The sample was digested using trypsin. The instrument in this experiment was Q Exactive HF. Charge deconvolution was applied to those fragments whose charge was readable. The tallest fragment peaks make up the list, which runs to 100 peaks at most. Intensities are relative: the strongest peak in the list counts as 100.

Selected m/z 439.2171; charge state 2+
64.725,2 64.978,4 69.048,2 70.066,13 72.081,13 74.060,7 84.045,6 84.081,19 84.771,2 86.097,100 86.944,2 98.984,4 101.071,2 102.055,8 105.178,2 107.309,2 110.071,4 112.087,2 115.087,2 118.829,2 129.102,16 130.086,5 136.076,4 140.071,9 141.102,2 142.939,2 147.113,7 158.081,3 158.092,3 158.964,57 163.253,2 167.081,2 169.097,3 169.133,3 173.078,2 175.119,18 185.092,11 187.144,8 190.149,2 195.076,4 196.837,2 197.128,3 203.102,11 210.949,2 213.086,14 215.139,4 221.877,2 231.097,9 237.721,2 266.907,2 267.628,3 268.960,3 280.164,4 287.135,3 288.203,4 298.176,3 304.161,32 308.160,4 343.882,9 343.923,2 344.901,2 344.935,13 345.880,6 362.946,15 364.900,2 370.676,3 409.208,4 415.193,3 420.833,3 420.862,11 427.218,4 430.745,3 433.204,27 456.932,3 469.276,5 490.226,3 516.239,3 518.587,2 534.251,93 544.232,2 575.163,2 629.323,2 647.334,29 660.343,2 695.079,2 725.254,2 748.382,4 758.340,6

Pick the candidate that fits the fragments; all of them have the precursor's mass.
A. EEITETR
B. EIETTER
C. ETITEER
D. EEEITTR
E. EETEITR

It's C: ETITEER. Count the b and y ions that match: 2 for A, 3 for B, 8 for C, 2 for D and 2 for E.

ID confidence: very high, 99%
Assigned peaks:
y(1): 175.119
y(2): 304.161
y(3): 433.204
y(4): 534.251
y(4)²⁺: 267.628
y(5): 647.334
y(6): 748.382
b(2): 231.097
y(1)-NH3: 158.092
y(2)-NH3: 287.135
y(3)-H2O: 415.193
y(4)-H2O: 516.239
y(5)-H2O: 629.323
b(2)-H2O: 213.086
b(4)-H2O: 427.218
a(1): 102.055
a(2): 203.102
int TI-CO: 187.144
int TI-H2O: 197.128
int TI: 215.139
imm(T): 74.060
imm(E-H2O): 84.045
imm(L/I): 86.097
imm(R-NH3): 112.087